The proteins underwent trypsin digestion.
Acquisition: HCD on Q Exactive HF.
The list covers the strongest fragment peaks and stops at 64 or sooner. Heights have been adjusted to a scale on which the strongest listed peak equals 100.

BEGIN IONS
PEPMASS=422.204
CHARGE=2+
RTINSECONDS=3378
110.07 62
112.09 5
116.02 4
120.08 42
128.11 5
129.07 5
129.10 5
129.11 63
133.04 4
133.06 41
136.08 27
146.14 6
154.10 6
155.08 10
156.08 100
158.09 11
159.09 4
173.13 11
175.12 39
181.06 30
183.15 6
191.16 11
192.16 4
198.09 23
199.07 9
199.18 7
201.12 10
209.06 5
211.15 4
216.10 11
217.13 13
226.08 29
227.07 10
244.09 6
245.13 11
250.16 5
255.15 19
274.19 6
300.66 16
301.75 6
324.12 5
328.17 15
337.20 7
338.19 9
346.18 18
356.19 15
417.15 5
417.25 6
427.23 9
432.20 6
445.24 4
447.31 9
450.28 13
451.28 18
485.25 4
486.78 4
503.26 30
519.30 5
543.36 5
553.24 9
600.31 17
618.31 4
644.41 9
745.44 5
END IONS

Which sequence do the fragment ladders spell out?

From precursor m/z 422.204 and charge 2+, the neutral mass comes to 842.393 Da.

y ions: C-terminus first, starting mass water plus a proton (19.018):
y1 156.08: +137.06 = H
y2 255.15: +99.07 = V
y3 356.19: +101.04 = T
y4 503.26: +147.07 = F
y5 600.31: +97.05 = P
Mass difference, last y ion to MH+: 243.09 = a gap that could be D + Q, or E + N, or G + W

The steps fix (243.09 Da)PFTVH, where a mass stands for residues that they leave open.

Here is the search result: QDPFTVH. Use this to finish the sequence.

243.09 = QD (calculated 243.086)
The peptide's calculated mass is 842.392 Da.

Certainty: 99%
Fragment ions:
mz,ion
156.08,y1
255.15,y2
356.19,y3
503.26,y4
600.31,y5
300.66,y5^2+
244.09,b2
338.19,y3-H2O
485.25,y4-H2O
226.08,b2-H2O
227.07,b2-NH3
324.12,b3-NH3
216.10,a2
173.13,internal TV-CO
201.12,internal TV
217.13,internal PF-CO
245.13,internal PF
328.17,internal PFT-H2O
346.18,internal PFT
445.24,internal PFTV
110.07,imm H
120.08,imm F